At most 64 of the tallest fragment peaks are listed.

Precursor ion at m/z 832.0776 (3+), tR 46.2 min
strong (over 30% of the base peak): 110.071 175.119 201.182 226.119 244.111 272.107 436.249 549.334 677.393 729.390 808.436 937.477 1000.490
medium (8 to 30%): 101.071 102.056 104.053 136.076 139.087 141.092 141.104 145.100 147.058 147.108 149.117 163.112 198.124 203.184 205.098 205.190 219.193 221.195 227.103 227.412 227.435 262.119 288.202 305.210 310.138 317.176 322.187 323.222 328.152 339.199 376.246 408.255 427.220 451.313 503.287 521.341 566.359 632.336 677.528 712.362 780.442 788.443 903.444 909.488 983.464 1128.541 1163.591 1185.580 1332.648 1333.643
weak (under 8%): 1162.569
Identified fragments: {"175.119": "y1", "503.287": "y4", "632.336": "y5", "729.390": "y6", "903.444": "y7", "1000.490": "y8", "1128.541": "y10", "1185.580": "y11", "1332.648": "y12", "436.249": "b1", "549.334": "b2", "677.393": "b3", "808.436": "b4", "937.477": "b5", "1162.569": "b7", "712.362": "y6-NH3", "983.464": "y8-NH3", "408.255": "a1", "521.341": "a2", "780.442": "a4", "909.488": "a5", "198.124": "internal PQ-CO", "205.098": "internal FG", "226.119": "internal PQ", "227.103": "internal EP", "244.111": "internal PC[Propionamide]-CO", "262.119": "internal FGG", "272.107": "internal PC[Propionamide]", "310.138": "internal PET-H2O", "328.152": "internal PET", "427.220": "internal PETV", "101.071": "imm. Q", "102.056": "imm. E", "104.053": "imm. M", "305.210": "tag ion", "1333.643": "y12 isotope"}
Best candidate: [iTRAQ8plex]-MIQMEPQFGGAPC[Propionamide]PETVQR, probability 90%
Modified residues: an iTRAQ 8-plex tag on the N-terminus and propionamide on C13
Precursor error: -0.5 ppm
Intensity explained: 73%
Residues whose order the peaks leave open: P6-Q7, G10-A11, T16-Q18

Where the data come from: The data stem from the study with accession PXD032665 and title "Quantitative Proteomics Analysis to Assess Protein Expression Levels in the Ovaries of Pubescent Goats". Sample origin: Capra hircus. Digestion of the proteins employed trypsin. Analysis was carried out on Q Exactive HF.